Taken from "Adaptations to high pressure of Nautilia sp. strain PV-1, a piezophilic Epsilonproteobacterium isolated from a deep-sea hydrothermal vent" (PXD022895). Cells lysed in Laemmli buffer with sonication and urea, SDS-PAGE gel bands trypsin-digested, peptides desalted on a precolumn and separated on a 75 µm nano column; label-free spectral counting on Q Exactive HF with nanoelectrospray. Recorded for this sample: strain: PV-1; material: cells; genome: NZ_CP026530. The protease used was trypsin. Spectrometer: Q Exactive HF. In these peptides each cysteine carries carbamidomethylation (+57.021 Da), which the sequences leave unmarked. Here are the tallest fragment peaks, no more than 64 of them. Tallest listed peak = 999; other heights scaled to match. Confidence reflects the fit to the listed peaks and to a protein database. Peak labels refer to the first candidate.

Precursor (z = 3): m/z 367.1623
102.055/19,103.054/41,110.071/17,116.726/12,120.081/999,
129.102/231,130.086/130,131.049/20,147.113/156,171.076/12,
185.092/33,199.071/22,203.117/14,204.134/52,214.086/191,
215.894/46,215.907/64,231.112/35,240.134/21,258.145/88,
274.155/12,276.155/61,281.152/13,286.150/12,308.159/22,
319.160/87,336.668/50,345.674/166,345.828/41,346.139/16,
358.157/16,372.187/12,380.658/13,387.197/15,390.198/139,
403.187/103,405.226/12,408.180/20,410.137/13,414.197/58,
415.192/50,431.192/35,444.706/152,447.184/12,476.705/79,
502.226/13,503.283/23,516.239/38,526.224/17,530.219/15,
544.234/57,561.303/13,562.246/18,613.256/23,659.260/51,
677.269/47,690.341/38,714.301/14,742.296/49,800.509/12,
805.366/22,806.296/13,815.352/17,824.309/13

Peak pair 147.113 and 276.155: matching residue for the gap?
The step is 129.042; glutamate (E) has residue mass 129.043 and matches it.

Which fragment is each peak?
| m/z | ion |
|---|---|
| 147.113 | y1 +K |
| 276.155 | y2 +E |
| 561.303 | y4 +RE |
| 281.152 | y4^2+ |
| 690.341 | y5 +E |
| 345.674 | y5^2+ |
| 805.366 | y6 +D |
| 403.187 | y6^2+ |
| 476.705 | y7^2+ +M(ox) |
| 410.137 | b3 +FM(ox)D |
| 129.102 | y1-H2O |
| 130.086 | y1-NH3 |
| 258.145 | y2-H2O |
| 336.668 | y5-H2O^2+ |
| 444.706 | y7-CH4SO^2+ |
| 231.112 | b2-CH4SO |
| 346.139 | b3-CH4SO |
| 677.269 | b5-H2O |
| 345.828 | parent-CH4SO^3+ |
| 286.150 | internal ER |
| 415.192 | internal ERE |
| 530.219 | internal DERE |
| 544.234 | internal EREE |
| 102.055 | immonium E |
| 120.081 | immonium F |

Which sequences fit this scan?
FM(ox)DEREEK
Confidence: 99%
Close rivals: none

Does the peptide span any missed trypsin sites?
1, C-terminal to R5.

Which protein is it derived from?
ATP synthase subunit b (atpF, B9L7Y2, Nautilia profundicola), residues 34 to 41.